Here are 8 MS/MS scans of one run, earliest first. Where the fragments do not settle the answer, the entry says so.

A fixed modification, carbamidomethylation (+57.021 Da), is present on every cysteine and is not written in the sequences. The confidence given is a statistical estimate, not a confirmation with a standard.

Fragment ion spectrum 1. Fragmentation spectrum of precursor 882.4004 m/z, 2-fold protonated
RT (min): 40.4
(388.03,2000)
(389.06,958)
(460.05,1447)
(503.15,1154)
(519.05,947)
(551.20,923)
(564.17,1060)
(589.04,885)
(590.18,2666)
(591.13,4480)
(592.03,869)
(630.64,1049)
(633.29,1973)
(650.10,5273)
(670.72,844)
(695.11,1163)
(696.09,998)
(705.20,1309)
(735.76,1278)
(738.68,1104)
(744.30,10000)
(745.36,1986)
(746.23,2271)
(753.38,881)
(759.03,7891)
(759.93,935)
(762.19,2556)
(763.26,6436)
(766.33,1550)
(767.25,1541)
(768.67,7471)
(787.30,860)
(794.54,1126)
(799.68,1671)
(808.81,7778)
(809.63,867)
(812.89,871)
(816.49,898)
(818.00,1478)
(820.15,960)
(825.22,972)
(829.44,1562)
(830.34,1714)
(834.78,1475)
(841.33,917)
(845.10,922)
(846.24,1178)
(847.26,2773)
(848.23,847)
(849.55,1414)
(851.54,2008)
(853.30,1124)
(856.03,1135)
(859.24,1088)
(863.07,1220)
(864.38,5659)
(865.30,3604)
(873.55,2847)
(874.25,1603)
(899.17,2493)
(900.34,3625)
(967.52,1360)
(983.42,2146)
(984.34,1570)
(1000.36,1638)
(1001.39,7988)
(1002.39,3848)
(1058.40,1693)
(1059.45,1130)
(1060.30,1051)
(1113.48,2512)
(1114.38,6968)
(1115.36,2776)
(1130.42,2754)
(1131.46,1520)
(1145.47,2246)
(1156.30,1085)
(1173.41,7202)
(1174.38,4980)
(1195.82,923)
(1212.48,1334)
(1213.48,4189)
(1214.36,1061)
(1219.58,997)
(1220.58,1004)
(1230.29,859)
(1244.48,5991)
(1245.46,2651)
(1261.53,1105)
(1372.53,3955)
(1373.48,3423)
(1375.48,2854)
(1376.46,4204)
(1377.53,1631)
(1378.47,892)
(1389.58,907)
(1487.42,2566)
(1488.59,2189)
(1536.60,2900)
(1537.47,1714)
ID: NICYVITHGDAKDQ(+0.98)E (confidence 0.35); else anything else (confidence 0.65)
Peak identities: 388.03: b3 | 503.15: y4-17 | 551.20: b4 | 591.13: y5 | 592.03: y5 iso1 | 650.10: b5 | 744.30: b13^2 | 746.23: b6-17 or y7-17 | 763.26: y7 or b6 | 768.67: y13^2 | 808.81: b14^2 | 846.24: b7-18 | 847.26: b7-17 | 848.23: b7-17 iso1 | 864.38: b7 | 865.30: b7 iso1 | 873.55: prec-18^2 | 900.34: y8 | 983.42: b8-18 | 1001.39: y9 or b8 | 1058.40: b9 | 1059.45: b9 iso1 | 1114.38: y10 | 1115.36: y10 iso1 | 1173.41: b10 | 1174.38: b10 iso1 | 1213.48: y11 | 1214.36: y11 iso1 | 1244.48: b11 | 1245.46: b11 iso1 | 1372.53: b12 | 1373.48: b12 iso1 | 1376.46: y12 | 1377.53: y12 iso1 | 1536.60: y13 | 1537.47: y13 iso1

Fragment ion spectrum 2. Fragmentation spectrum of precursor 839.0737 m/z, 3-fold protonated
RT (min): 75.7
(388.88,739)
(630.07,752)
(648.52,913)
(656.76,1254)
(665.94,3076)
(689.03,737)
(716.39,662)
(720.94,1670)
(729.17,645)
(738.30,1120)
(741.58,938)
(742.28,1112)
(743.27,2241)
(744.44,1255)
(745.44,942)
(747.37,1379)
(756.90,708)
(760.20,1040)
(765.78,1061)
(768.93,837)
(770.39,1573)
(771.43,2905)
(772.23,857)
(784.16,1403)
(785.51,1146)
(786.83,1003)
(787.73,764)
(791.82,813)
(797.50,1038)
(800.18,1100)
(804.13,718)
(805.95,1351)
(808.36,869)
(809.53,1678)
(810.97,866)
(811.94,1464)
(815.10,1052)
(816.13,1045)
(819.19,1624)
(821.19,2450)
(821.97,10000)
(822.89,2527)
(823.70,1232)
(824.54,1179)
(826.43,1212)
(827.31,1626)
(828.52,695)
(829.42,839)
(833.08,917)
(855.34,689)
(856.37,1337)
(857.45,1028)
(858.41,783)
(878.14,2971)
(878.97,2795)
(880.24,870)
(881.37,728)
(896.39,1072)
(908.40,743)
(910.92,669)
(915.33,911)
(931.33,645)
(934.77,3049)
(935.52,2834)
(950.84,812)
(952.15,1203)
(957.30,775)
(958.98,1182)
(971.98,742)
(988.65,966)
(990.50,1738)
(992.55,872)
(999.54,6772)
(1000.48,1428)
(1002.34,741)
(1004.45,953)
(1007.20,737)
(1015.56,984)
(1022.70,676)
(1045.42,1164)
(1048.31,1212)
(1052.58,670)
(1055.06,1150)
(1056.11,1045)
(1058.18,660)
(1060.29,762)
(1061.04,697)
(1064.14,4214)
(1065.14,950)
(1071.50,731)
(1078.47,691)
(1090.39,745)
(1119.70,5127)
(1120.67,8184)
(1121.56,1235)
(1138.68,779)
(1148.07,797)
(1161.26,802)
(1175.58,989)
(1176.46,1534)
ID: QFLEELLTTQ(+0.98)CDRFSQEEIK (confidence 0.45); else QFLEELLTTQCDRFSQ(+0.98)EEIK (confidence 0.40); else anything else (confidence 0.15)
Peak identities, assuming the first: 716.39: y6-17 | 720.94: y11^2 | 771.43: y12^2 | 821.97: y13^2 | 934.77: y15^2 | 999.54: y16^2 or b16^2 | 1064.14: y17^2 or b17^2 | 1119.70: b18-18^2 | 1120.67: y18^2

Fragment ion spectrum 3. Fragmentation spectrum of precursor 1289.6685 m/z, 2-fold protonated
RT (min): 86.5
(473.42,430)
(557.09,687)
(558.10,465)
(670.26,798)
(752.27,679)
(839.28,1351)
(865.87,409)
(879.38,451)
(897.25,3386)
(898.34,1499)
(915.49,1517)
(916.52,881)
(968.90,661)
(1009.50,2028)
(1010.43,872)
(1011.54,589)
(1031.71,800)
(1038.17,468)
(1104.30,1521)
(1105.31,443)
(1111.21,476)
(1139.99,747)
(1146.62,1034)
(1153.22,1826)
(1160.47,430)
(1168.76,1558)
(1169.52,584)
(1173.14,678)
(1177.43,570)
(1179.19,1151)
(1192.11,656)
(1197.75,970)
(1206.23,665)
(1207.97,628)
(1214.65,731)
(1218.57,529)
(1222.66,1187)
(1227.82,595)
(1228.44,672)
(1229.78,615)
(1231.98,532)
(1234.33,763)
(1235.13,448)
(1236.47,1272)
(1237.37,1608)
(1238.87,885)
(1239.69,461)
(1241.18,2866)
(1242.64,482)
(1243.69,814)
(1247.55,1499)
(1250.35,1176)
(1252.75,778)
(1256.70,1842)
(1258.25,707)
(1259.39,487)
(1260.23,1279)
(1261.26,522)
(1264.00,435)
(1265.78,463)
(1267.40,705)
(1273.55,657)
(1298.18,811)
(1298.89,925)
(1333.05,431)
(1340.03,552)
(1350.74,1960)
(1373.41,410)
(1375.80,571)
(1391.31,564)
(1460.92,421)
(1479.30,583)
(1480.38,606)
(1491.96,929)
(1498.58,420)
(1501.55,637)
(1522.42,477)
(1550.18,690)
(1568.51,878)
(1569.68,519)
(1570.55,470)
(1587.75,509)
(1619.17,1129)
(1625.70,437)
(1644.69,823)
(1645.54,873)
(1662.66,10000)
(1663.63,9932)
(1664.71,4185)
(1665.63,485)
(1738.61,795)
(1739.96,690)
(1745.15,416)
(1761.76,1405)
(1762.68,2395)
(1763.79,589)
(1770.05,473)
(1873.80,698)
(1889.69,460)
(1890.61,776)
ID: ELGAFGLQVPSELGGLGLSNTQYAR isolated at M+1 (confidence 0.90)
Peak identities: 557.09: b6-18 | 670.26: b7-18 | 752.27: y6 | 839.28: y7 | 897.25: b9-18 | 915.49: b9 | 916.52: b9 iso1 | 1009.50: y9 | 1010.43: y9 iso1 | 1104.30: y21^2 or y10-18 | 1179.19: y11 | 1218.57: y12-18 | 1228.44: b12 | 1236.47: y12 | 1568.51: b16 | 1569.68: b16 iso1 | 1625.70: b17 | 1644.69: y16-18 | 1645.54: y16-18 iso1 | 1662.66: y16 | 1663.63: y16 iso1 | 1761.76: y17

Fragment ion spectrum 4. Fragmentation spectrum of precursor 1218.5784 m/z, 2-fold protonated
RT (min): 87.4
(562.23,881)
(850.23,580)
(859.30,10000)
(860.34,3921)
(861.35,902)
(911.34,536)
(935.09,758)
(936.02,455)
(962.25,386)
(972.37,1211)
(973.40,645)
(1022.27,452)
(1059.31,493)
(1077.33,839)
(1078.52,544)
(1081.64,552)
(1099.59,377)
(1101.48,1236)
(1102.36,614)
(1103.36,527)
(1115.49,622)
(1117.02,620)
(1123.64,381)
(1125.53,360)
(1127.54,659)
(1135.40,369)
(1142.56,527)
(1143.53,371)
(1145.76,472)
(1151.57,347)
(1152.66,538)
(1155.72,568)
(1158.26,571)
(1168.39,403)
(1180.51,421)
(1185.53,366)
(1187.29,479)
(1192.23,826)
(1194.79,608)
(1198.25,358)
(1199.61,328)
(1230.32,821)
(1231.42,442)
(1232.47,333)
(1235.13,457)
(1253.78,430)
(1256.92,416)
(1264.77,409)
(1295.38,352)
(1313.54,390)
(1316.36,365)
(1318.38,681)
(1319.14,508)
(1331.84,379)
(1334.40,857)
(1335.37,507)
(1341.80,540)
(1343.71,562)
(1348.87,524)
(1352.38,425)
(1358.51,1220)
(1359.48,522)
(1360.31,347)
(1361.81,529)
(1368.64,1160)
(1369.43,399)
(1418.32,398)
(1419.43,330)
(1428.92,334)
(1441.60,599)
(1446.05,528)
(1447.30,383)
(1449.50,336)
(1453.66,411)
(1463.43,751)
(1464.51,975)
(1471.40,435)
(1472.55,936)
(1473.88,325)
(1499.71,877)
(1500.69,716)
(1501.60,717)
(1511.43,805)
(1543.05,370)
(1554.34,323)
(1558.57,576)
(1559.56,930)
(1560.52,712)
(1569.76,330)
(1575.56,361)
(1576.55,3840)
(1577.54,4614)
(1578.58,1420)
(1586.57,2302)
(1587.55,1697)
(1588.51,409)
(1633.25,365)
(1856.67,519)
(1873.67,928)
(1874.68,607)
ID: VFEEMNVDLQEELPSLWNSR isolated at M+1 (confidence 0.65); else VFEEMN(+0.98)VDLQEELPSLWNSR (confidence 0.15); else anything else (confidence 0.20)
Peak identities, assuming the first: 562.23: y4 | 859.30: y7 | 860.34: y7 iso1 | 972.37: y8 | 973.40: y8 iso1 | 1059.31: b9-18 | 1077.33: b9 | 1078.52: b9 iso1 | 1101.48: y9 | 1102.36: y9 iso1 | 1168.39: y19^2 | 1230.32: y10 | 1231.42: y10 iso1 | 1316.36: b11-18 | 1334.40: b11 | 1335.37: b11 iso1 | 1358.51: y11 | 1359.48: y11 iso1 | 1453.66: y12-18 | 1463.43: b12 | 1558.57: b13-18 | 1559.56: b13-17 | 1560.52: b13-17 iso1 | 1576.55: b13 | 1577.54: b13 iso1 | 1586.57: y13 | 1587.55: y13 iso1 | 1856.67: b16-17 | 1873.67: b16 | 1874.68: b16 iso1

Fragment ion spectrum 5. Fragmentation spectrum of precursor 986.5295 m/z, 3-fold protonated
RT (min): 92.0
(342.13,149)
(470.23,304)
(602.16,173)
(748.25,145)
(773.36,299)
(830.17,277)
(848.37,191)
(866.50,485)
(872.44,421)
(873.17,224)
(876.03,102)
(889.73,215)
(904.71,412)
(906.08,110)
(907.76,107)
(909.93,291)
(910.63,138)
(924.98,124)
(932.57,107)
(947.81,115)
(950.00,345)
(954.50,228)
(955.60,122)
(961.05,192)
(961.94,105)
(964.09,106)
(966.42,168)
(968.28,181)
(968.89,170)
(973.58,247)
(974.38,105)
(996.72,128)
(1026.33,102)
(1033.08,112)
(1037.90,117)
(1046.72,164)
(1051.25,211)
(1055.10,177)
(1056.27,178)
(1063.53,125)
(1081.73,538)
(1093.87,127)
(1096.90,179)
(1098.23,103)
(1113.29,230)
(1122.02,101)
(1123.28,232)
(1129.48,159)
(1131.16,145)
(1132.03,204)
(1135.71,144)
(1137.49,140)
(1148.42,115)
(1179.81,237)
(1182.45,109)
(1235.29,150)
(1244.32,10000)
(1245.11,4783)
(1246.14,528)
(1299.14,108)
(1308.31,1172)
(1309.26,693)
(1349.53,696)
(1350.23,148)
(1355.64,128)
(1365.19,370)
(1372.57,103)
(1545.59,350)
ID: DLLQPEVAVALLEAQAGTGHIIDPATSAR isolated at M+1 (confidence 0.90)
Peak identities: 470.23: b4 | 866.50: b8 | 1081.73: y22^2 | 1244.32: y25^2 | 1308.31: y26^2 | 1365.19: y27^2

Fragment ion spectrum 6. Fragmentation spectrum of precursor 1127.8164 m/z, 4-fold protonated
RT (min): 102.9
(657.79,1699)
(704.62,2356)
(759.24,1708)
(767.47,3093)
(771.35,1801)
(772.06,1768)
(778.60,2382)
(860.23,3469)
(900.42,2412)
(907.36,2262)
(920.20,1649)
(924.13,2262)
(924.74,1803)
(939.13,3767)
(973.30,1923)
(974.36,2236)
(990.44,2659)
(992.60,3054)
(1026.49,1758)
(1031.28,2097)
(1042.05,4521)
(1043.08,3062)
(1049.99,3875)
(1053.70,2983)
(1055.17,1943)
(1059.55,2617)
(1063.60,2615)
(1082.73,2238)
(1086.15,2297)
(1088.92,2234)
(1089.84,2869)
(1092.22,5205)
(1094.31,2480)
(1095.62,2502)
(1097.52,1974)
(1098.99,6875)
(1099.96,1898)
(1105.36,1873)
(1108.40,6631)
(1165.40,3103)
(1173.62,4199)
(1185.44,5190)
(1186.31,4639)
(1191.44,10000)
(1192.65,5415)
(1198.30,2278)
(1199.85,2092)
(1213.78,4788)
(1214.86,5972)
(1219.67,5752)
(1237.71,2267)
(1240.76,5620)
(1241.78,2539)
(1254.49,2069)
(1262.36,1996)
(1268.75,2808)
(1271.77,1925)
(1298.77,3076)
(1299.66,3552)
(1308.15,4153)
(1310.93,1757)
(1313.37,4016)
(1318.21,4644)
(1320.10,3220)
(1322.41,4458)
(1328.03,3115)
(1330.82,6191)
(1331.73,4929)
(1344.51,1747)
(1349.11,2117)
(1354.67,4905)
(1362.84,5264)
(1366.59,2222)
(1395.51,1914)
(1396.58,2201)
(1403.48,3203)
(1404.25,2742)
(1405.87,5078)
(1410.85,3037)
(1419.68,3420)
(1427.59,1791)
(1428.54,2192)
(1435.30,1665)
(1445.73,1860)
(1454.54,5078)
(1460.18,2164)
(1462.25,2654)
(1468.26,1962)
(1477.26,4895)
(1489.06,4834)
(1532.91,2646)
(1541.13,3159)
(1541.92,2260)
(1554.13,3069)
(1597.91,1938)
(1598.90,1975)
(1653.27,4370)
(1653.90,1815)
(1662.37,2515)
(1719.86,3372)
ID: RAAPFNNWLDGAIEDLQDVWLVHSVEETQSLLTAHEQFK isolated at M+1 (confidence 0.80); else RAAPFNNWLDGAIEDLQ(+0.98)DVWLVHSVEETQSLLTAHEQFK (confidence 0.05); else anything else (confidence 0.15)
Peak identities, assuming the first: 759.24: y6 | 771.35: b7 | 778.60: b14^2 | 860.23: y7 | 924.13: y16^2 | 1063.60: b19^2 | 1098.99: y19^2 | 1108.40: y29^3 | 1173.62: y10 | 1185.44: b10 | 1186.31: b10 iso1 | 1191.44: y20^2 | 1298.77: y22^2 | 1362.84: y23^2 | 1419.68: y24^2 | 1427.59: y37^3 | 1454.54: b38^3 | 1489.06: b26^2 | 1541.13: y26^2 | 1597.91: y27^2

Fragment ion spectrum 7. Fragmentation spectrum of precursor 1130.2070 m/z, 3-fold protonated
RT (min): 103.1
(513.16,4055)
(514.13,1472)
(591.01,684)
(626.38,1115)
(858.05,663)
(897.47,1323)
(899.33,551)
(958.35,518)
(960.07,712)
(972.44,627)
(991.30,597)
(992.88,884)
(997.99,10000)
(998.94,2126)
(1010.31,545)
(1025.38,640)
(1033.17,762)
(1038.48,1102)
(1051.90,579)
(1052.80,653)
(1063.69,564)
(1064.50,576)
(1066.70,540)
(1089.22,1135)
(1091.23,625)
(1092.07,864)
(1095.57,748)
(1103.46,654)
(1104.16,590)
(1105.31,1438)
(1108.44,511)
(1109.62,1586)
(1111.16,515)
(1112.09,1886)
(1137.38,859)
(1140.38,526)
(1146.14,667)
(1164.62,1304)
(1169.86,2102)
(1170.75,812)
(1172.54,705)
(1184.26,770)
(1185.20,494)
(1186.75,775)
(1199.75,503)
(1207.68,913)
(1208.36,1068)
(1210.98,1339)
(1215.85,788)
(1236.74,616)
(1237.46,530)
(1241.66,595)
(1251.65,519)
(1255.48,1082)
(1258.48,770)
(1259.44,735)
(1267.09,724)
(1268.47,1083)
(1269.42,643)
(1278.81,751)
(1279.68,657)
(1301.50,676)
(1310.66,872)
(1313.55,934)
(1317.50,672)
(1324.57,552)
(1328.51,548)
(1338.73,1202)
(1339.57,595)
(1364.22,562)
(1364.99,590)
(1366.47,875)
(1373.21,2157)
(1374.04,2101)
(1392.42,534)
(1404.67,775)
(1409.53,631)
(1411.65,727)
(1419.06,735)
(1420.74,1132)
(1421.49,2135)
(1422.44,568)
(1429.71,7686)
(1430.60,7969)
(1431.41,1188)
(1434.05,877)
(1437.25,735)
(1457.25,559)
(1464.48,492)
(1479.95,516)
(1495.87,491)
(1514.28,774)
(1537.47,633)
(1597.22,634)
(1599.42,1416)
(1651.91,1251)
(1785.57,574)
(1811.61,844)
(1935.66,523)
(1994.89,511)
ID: TLSPEELEQLDCELQEM(+15.99)DPENMLLPAGLR isolated at M+2 (confidence 0.50); else anything else (confidence 0.50)
Peak identities: 513.16: y5 | 514.13: y5 iso1 | 626.38: y6 | 899.33: b8 | 1066.70: y18^2 | 1089.22: b18^2 | 1095.57: y10-18 | 1137.38: b19^2 | 1255.48: b11 | 1324.57: b22^2 | 1421.49: y24-18^2 or y24-17^2 | 1430.60: y24^2

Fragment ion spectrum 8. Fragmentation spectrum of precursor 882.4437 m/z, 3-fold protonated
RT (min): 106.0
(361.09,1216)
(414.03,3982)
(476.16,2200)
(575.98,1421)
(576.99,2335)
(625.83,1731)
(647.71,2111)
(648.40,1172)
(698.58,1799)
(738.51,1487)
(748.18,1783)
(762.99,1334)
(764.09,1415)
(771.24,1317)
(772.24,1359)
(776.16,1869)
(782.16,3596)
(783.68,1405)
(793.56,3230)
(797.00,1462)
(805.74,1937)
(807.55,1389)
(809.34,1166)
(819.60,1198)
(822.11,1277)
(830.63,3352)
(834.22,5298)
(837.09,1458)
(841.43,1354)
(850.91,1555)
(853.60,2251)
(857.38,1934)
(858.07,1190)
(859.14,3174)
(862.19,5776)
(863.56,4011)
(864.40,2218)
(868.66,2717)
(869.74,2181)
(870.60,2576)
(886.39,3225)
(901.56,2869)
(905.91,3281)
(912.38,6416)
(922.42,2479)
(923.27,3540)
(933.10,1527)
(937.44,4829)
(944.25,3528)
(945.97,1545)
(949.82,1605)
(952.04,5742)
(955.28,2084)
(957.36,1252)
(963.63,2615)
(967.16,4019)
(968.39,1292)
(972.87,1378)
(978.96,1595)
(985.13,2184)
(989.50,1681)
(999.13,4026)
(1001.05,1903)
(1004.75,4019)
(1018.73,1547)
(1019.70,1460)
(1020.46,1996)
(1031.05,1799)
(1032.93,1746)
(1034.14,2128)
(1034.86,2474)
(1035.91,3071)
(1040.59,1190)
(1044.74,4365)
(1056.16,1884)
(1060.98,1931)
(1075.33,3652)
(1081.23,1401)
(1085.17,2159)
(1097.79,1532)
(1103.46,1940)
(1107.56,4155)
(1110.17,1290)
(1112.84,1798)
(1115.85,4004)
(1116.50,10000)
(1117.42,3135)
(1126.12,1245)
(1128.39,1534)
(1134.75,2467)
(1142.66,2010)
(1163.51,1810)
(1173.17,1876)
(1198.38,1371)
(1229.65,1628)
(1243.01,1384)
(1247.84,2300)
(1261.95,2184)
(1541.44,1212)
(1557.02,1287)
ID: NWIPTAGMWGTVGAVGLVWATDWR isolated at M+1 (confidence 0.90)
Peak identities: 361.09: y2 | 414.03: b3 | 476.16: y3 | 648.40: y5 | 834.22: y6 | 905.91: b18^2 | 999.13: b19^2 | 1034.86: b20^2 | 1085.17: b21^2 | 1103.46: y9 | 1116.50: y21^2 | 1142.66: b22^2

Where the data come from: Proteins were digested with trypsin. For these spectra the fragmentation method was CID. Low-resolution MS/MS; allow 0.5 m/z on fragment masses.